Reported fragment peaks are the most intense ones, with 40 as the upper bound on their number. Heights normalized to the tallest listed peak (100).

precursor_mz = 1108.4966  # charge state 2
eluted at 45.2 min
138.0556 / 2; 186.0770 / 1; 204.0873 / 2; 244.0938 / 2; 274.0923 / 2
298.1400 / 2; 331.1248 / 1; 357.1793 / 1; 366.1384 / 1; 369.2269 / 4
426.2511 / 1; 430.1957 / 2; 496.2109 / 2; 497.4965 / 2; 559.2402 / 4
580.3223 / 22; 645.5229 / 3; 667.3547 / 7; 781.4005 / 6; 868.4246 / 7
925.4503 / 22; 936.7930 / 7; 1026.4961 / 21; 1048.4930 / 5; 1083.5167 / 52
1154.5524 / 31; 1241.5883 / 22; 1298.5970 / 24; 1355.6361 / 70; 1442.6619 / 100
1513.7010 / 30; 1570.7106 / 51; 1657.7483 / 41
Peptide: DSINESGASGGSAGTGSNSPGGPPR
Reliability: confident, 99%
PTMs: none
Calculated monoisotopic mass: 2214.9737 Da
Matched intensity: 95%
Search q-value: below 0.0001
Species: Toxoplasma gondii
Observed mass: 2214.979 Da
Stretches of unproven order: D1-N4, P20-G21, P23-R25
Identified fragments:
244.09 internal NE
298.14 b3-18
331.12 internal NES
357.18 internal INE
369.23 y3
426.25 y4
430.20 b4
559.24 b5
580.32 y6
667.35 y7
781.40 y8
868.42 y9
925.45 y10
1026.50 y11
1083.52 y12
1154.55 y13
1241.59 y14
1298.60 y15
1355.64 y16
1442.66 y17
1513.70 y18
1570.71 y19
1657.75 y20

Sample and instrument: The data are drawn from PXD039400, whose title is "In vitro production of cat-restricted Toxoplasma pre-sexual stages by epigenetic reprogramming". Species listed for the study: Homo sapiens and Toxoplasma gondii RH. Infected human fibroblasts were lysed in cell lysis buffer. Proteins were stacked on a NuPAGE gel and digested in-gel with trypsin. NanoLC-MS/MS used a 200 cm µPAC column, a 360-min gradient and a Q Exactive HF. Recorded for this sample: strain: RH AP2XII-1 mAID / AP2XI-2 mAID; material: infected human foreskin fibroblast cells; genotype: AP2XII-1 and AP2XI-2 conditional double knockdown (auxin-inducible degron); treatment: indole-3-acetic acid (AP2 depletion); time: 48 h; medium: DMEM with 10% fetal bovine serum. Enzyme: trypsin. Mass spectrometer used: Q Exactive HF.